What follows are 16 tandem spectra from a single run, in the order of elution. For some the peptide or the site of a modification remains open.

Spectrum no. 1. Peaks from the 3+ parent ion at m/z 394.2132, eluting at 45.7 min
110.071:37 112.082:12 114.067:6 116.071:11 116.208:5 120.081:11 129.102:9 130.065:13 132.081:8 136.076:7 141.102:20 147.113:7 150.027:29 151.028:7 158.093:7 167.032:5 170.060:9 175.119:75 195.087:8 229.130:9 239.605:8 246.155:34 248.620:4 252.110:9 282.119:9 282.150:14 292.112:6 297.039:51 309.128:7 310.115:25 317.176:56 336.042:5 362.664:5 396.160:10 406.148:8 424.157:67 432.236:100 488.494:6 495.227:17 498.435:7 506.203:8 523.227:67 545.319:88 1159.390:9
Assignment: N(deam)GHNVLLWAR, 95%
Error: +2.4 ppm; Backbone bonds with an ion: 7 of 9
Matched peaks:
- y_1, 175.12
- y_2, 246.16
- y_3, 432.24
- y_4, 545.32
- b_3, 310.12
- b_4, 424.16
- b_5, 523.23
- y_1-17, 158.09
- y_2-17, 229.13
- b_4-18, 406.15
- b_5-17, 506.20
- a_3, 282.12
- a_4, 396.16
- int GH, 195.09
- int HN, 252.11
- int GHN, 309.13
- imm(H), 110.07

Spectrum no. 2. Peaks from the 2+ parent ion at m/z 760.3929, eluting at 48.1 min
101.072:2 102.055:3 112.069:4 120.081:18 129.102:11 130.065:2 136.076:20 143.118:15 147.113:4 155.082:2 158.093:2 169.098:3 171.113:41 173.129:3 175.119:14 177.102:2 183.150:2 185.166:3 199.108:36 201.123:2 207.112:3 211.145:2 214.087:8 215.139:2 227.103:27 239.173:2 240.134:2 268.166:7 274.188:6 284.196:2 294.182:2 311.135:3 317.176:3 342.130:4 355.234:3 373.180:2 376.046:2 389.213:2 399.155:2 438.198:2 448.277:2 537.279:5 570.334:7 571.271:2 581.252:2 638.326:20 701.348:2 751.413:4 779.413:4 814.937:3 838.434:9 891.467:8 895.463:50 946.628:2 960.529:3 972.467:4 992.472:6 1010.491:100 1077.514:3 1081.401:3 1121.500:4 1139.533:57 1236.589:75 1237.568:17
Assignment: VALPEN(deam)GSITFSGAR, 99%
Error: +2.3 ppm; Backbone bonds with an ion: 10 of 14
Matched peaks:
- y_1, 175.12
- y_5, 537.28
- y_6, 638.33
- y_7, 751.41
- y_8, 838.43
- y_9, 895.46
- y_10, 1010.49
- y_11, 1139.53
- y_12, 1236.59
- b_2, 171.11
- b_3, 284.20
- y_1-17, 158.09
- y_4-17, 373.18
- y_10-18, 992.47
- a_2, 143.12
- int SI-28, 173.13
- int LP-28, 183.15
- int PE-28, 199.11
- int SI, 201.12
- int LP, 211.15
- int IT, 215.14
- int PE, 227.10
- int PEN(deam), 342.13
- imm(E), 102.06
- imm(F), 120.08

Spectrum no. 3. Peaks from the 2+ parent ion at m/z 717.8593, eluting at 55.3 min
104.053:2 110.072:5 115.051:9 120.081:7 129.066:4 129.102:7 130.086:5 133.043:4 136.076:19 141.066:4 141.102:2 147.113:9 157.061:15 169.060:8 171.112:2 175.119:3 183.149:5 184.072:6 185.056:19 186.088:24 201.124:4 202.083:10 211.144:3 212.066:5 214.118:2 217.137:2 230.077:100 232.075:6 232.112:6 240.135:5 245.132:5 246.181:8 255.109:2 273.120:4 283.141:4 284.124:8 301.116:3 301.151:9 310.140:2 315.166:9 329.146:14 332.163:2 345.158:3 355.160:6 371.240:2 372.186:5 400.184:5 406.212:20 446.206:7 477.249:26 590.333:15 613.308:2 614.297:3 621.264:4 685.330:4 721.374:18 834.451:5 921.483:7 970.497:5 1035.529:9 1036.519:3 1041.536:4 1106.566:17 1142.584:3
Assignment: N(deam)NVANSLMIAC(cam)VK, 50%; or NN(deam)VANSLMIAC(cam)VK, 45%
Matched peaks for the first candidate:
- y_1, 147.11
- y_2, 246.18
- y_3, 406.21
- y_4, 477.25
- y_5, 590.33
- y_6, 721.37
- y_7, 834.45
- y_8, 921.48
- y_9, 1035.53
- y_10, 1106.57
- b_2, 230.08
- b_3, 329.15
- b_4, 400.18
- y_1-18, 129.10
- y_1-17, 130.09
- b_2-18, 212.07
- a_2, 202.08
- a_3, 301.15
- a_4, 372.19
- int VA, 171.11
- int AN, 186.09
- int SL, 201.12
- int NV, 214.12
- int LM-28, 217.14
- int AC(cam), 232.08
- int LM, 245.13
- int ANS-18, 255.11
- int ANS, 273.12
- int NSL, 315.17
- int SLM, 332.16
- int IAC(cam), 345.16
- int NSLM, 446.21
- imm(M), 104.05
- imm(C(cam)), 133.04

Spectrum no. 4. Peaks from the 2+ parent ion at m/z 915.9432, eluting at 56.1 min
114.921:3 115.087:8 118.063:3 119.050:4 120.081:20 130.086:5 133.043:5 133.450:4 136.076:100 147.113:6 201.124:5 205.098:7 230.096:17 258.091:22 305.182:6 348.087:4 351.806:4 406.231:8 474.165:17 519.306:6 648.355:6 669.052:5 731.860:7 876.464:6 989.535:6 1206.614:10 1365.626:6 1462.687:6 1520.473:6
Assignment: FGYPC(cam)TDIEVELTSAK via the M+1 peak, 90%
Backbone bonds with an ion: 9 of 15
Matched peaks:
- y_1, 147.11
- y_3, 305.18
- y_4, 406.23
- y_5, 519.31
- y_6, 648.36
- y_8, 876.46
- y_9, 989.54
- y_13, 1462.69
- y_13(2+), 731.86
- b_2, 205.10
- y_1-17, 130.09
- y_2-17, 201.12
- int PC(cam)-28, 230.10
- int PC(cam), 258.09
- int PC(cam)TD, 474.17
- imm(F), 120.08
- imm(C(cam)), 133.04
- imm(Y), 136.08

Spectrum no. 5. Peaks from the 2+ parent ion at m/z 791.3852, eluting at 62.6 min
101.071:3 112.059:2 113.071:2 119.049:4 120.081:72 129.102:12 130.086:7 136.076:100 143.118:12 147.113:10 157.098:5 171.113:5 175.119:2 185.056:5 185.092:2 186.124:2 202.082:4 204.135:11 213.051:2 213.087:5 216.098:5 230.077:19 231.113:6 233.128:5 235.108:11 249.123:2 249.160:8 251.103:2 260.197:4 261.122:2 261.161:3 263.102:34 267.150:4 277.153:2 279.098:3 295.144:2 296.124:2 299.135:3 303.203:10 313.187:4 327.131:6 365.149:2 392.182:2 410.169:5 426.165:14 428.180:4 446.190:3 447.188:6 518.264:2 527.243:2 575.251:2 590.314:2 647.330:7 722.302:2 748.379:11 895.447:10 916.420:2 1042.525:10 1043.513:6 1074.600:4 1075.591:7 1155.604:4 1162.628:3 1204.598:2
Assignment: FDYIFFTGGTEVGK via the M+1 peak, 99%
Backbone bonds with an ion: 10 of 13
Matched peaks:
- y_1, 147.11
- y_2, 204.14
- y_3, 303.20
- y_6, 590.31
- y_7, 647.33
- y_8, 748.38
- y_9, 895.45
- y_10, 1042.53
- y_11, 1155.60
- b_2, 263.10
- b_3, 426.17
- y_1-18, 129.10
- y_1-17, 130.09
- y_2-18, 186.12
- b_7-18, 916.42
- a_2, 235.11
- int VG, 157.10
- int TGG, 216.10
- int FT-18, 231.11
- int FT, 249.12
- int YI-28, 249.16
- int DY-28, 251.10
- int IF, 261.16
- int FF-28, 267.15
- int YI, 277.15
- int DY, 279.10
- int FF, 295.14
- int DYI, 392.18
- imm(F), 120.08
- imm(Y), 136.08

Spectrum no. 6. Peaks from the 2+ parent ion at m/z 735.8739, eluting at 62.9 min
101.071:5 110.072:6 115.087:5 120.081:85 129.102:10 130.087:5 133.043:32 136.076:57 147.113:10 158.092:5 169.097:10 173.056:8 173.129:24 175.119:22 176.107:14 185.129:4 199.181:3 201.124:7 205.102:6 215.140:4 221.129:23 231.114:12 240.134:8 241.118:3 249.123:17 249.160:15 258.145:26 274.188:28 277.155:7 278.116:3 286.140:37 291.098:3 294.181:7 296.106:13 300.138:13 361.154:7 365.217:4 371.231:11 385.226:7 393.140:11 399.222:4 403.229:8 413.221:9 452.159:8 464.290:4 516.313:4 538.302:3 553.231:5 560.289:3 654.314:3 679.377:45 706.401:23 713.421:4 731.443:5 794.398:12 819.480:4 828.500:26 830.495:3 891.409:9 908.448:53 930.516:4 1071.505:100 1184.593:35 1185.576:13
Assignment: N(deam)GILYNDYLEVR via the M+1 peak, 90%
Backbone bonds with an ion: 10 of 11
Matched peaks:
- y_1, 175.12
- y_2, 274.19
- y_3, 403.23
- y_4, 516.31
- y_5, 679.38
- y_6, 794.40
- y_7, 908.45
- y_8, 1071.51
- y_9, 1184.59
- b_2, 173.06
- b_3, 286.14
- b_4, 399.22
- y_1-17, 158.09
- a_3, 258.15
- a_4, 371.23
- int LY-28, 249.16
- int LY, 277.16
- int YN, 278.12
- int YND, 393.14
- imm(Y), 136.08

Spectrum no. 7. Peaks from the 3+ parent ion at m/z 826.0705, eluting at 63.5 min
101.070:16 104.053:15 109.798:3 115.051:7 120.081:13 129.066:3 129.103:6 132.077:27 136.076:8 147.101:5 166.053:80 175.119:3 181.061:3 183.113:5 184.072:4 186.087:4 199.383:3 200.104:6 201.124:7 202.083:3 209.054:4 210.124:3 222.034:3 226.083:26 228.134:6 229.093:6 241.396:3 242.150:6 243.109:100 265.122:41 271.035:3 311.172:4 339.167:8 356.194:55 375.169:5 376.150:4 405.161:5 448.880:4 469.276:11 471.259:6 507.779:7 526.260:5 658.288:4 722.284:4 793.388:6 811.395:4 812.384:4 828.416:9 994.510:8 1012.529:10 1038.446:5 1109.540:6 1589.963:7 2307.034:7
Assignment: NQILSNTGIAMLAQANNNSQQVM(ox), 90%
Error: +2.0 ppm; Backbone bonds with an ion: 7 of 22
Matched peaks:
- y_1, 166.05
- y_2, 265.12
- b_2, 243.11
- b_3, 356.19
- b_4, 469.28
- b_8, 828.42
- b_10, 1012.53
- y_2-64, 201.12
- y_3-18, 375.17
- y_3-17, 376.15
- b_2-17, 226.08
- b_3-17, 339.17
- b_8-17, 811.40
- int SN-18, 184.07
- int AN, 186.09
- int AQ, 200.10
- int SN, 202.08
- int QV, 228.13
- int NN, 229.09
- int QI, 242.15
- imm(Q), 101.07
- imm(M), 104.05

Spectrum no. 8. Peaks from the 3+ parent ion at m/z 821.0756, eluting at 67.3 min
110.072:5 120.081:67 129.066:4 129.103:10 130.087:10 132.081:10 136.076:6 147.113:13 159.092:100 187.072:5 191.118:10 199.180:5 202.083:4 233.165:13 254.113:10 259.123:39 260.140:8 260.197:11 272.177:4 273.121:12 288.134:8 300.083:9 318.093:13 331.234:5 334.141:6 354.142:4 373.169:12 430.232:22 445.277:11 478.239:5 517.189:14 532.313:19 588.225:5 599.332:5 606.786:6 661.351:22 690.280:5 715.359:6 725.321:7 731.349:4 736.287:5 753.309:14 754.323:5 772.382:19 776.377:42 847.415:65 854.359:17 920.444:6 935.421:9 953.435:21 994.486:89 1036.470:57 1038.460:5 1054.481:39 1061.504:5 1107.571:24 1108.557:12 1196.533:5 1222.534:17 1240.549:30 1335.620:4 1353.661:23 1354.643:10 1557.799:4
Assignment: DSDLQGHTVTWLIFADESNALK via the M+1 peak, 99%
Backbone bonds with an ion: 16 of 21
Matched peaks:
- y_1, 147.11
- y_2, 260.20
- y_3, 331.23
- y_4, 445.28
- y_5, 532.31
- y_6, 661.35
- y_7, 776.38
- y_8, 847.42
- y_9, 994.49
- y_10, 1107.57
- b_3, 318.09
- b_7, 753.31
- b_8, 854.36
- b_9, 953.44
- b_10, 1054.48
- b_11, 1240.55
- y_1-18, 129.10
- y_1-17, 130.09
- b_3-18, 300.08
- b_7-17, 736.29
- b_9-18, 935.42
- b_10-18, 1036.47
- b_12-18, 1335.62
- a_7, 725.32
- int AD, 187.07
- int SN, 202.08
- int TW-28, 260.14
- int SNA, 273.12
- int TW, 288.13
- int FAD, 334.14
- imm(H), 110.07
- imm(F), 120.08
- imm(W), 159.09

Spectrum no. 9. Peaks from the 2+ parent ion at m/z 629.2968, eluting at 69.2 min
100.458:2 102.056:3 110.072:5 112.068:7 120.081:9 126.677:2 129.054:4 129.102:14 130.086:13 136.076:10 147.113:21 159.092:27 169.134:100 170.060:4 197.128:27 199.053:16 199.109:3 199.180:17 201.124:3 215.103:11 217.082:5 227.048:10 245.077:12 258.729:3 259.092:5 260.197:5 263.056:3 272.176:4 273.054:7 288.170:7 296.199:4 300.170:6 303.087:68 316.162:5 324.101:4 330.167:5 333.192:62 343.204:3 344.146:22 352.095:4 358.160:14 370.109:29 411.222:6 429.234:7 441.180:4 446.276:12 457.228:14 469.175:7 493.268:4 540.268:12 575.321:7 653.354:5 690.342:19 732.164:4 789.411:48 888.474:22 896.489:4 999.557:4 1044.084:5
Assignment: C(pyrocam)EPVVDEIWK, 75%
Matched peaks:
- y_1, 147.11
- y_2, 333.19
- y_3, 446.28
- y_4, 575.32
- y_5, 690.34
- y_6, 789.41
- y_7, 888.47
- y_8(2+), 493.27
- b_2, 273.05
- b_3, 370.11
- b_4, 469.18
- y_1-18, 129.10
- y_1-17, 130.09
- y_2-17, 316.16
- b_3-18, 352.10
- a_4, 441.18
- int PVV, 296.20
- int VDE, 344.15
- int DEI, 358.16
- int PVVD, 411.22
- int VDEI, 457.23
- int PVVDE, 540.27
- int PVVDEI, 653.35
- imm(E), 102.06
- imm(W), 159.09

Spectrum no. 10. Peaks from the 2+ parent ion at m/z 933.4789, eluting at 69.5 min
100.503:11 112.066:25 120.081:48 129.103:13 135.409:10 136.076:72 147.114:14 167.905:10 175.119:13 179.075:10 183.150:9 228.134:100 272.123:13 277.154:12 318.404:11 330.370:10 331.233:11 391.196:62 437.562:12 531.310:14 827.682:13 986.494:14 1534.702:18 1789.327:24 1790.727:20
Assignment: INYLVEYEFYAEALK via the M+1 peak, 60%
Matched peaks:
- y_1, 147.11
- y_3, 331.23
- y_5, 531.31
- b_2, 228.13
- b_3, 391.20
- b_12, 1534.70
- y_1-18, 129.10
- int AEA, 272.12
- int YL, 277.15
- imm(F), 120.08
- imm(Y), 136.08

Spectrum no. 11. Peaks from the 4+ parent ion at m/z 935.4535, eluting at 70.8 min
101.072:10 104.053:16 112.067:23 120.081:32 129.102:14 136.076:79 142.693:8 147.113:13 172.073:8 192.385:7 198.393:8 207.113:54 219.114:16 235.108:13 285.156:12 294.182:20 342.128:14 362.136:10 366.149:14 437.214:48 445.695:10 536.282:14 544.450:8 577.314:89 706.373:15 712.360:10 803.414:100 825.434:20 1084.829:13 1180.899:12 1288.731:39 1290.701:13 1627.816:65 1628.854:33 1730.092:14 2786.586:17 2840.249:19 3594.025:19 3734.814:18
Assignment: SFEDAVNYPPNQVYIGNMAPEDLEKIPEPWFK via the M+1 peak, 55%
Matched peaks:
- y_1, 147.11
- y_2, 294.18
- y_4, 577.31
- y_6, 803.41
- b_2, 235.11
- y_1-18, 129.10
- a_2, 207.11
- int GN, 172.07
- int AVN, 285.16
- int PED, 342.13
- int PPNQ, 437.21
- int PPNQV, 536.28
- imm(Q), 101.07
- imm(M), 104.05
- imm(F), 120.08
- imm(Y), 136.08

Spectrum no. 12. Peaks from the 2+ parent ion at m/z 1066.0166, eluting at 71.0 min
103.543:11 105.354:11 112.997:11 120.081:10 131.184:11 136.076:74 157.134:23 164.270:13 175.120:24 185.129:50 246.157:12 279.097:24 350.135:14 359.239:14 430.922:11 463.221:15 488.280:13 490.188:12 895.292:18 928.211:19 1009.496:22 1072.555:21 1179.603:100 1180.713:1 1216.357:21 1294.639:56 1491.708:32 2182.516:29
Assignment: LAYDINM(ox)N(deam)GLYNMLEIAR, 85%
Error: +2.9 ppm; Backbone bonds with an ion: 9 of 17
Matched peaks:
- y_1, 175.12
- y_2, 246.16
- y_3, 359.24
- y_4, 488.28
- y_8, 1009.50
- y_10, 1179.60
- y_11, 1294.64
- b_2, 185.13
- b_4, 463.22
- a_2, 157.13
- int YD, 279.10
- int AYD, 350.14
- imm(Y), 136.08

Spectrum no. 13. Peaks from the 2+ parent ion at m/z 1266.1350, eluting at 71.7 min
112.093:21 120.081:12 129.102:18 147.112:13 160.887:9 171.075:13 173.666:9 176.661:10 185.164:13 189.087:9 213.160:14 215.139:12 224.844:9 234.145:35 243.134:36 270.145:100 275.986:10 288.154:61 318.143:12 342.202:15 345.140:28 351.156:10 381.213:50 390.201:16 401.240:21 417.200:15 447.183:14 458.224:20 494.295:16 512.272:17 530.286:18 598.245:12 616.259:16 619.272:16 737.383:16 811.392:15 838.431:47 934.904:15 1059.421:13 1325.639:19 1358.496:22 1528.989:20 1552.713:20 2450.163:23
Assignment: STVLEFSTIDLDGNTVTNEIFSK via the M+1 peak, 85%
Backbone bonds with an ion: 10 of 22
Matched peaks:
- y_1, 147.11
- y_2, 234.15
- y_3, 381.21
- y_4, 494.30
- y_6, 737.38
- y_7, 838.43
- b_2, 189.09
- b_3, 288.15
- b_4, 401.24
- b_5, 530.29
- y_1-18, 129.10
- b_2-18, 171.08
- b_3-18, 270.15
- b_5-18, 512.27
- int VL-28, 185.16
- int VL, 213.16
- int TI, 215.14
- int LE, 243.13
- int VLE, 342.20
- int TNE, 345.14
- int LEF, 390.20
- int STID, 417.20
- int TNEI, 458.22
- imm(F), 120.08

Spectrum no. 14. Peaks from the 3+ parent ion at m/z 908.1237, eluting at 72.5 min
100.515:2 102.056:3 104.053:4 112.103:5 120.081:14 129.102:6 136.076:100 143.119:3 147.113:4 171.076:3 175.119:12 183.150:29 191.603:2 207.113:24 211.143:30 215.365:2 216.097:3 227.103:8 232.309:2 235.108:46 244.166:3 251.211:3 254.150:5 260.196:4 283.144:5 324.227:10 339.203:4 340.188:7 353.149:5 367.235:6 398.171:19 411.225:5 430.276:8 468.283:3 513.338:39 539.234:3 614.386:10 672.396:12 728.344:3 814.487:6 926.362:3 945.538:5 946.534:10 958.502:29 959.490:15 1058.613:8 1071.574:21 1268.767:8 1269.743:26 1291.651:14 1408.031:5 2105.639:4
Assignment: TSEPELAVSVAMSQGYIGNDLEAALR via the M+1 peak, 90%
Backbone bonds with an ion: 7 of 25
Matched peaks:
- y_1, 175.12
- y_4, 430.28
- y_6, 672.40
- y_9, 958.50
- y_10, 1071.57
- y_12, 1291.65
- b_7, 728.34
- b_2-18, 171.08
- int PEL, 340.19
- int PELA, 411.23
- imm(E), 102.06
- imm(M), 104.05
- imm(Y), 136.08

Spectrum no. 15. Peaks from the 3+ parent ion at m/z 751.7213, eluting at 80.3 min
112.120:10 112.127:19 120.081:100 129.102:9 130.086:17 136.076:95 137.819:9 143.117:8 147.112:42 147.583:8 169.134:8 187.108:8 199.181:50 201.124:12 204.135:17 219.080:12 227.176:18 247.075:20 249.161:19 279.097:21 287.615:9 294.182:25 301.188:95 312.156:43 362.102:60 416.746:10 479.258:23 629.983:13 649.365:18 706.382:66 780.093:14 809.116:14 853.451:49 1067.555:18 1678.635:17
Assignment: LIAN(deam)GEPVDLYDVFGGLGQFK, 90%
Error: +2.5 ppm; Backbone bonds with an ion: 8 of 20
Matched peaks:
- y_1, 147.11
- y_2, 294.18
- y_4, 479.26
- y_6, 649.37
- y_7, 706.38
- y_8, 853.45
- y_10, 1067.56
- b_2, 227.18
- y_1-18, 129.10
- y_1-17, 130.09
- a_2, 199.18
- int YD, 279.10
- int PVD, 312.16
- imm(F), 120.08
- imm(Y), 136.08

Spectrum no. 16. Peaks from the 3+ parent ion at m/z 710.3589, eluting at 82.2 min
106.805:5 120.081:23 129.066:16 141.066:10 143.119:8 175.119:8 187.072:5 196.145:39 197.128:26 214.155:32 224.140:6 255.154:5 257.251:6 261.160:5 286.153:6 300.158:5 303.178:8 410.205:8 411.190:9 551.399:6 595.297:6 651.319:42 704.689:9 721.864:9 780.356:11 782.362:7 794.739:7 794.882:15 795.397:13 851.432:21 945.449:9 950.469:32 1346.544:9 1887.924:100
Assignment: QIADLFLGLADGLEGGSFAGR + a sodium ion in place of a proton (+21.982 Da) (site open), 40%
Matched peaks:
- y_1, 175.12
- y_3, 303.18
- y_7, 651.32
- y_8, 780.36
- y_10, 950.47
- y_16(2+), 794.88
- y_17(2+), 851.43
- y_19, 1887.92
- y_3-17, 286.15
- b_2-18, 224.14
- b_4-18, 410.21
- b_4-17, 411.19
- a_2, 214.16
- parent-17(3+), 704.69
- int AG, 129.07
- int AD, 187.07
- int LF, 261.16
- int IAD, 300.16
- imm(F), 120.08

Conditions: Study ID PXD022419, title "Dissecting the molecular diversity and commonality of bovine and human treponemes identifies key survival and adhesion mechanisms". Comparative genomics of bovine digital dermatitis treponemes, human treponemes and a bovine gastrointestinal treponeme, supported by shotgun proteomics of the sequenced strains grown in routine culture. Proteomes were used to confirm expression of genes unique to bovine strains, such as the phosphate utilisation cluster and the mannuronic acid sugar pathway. Sample details: organism: Treponema pedis; material: cell pellet. The proteins underwent trypsin digestion. Instrument used: Q Exactive.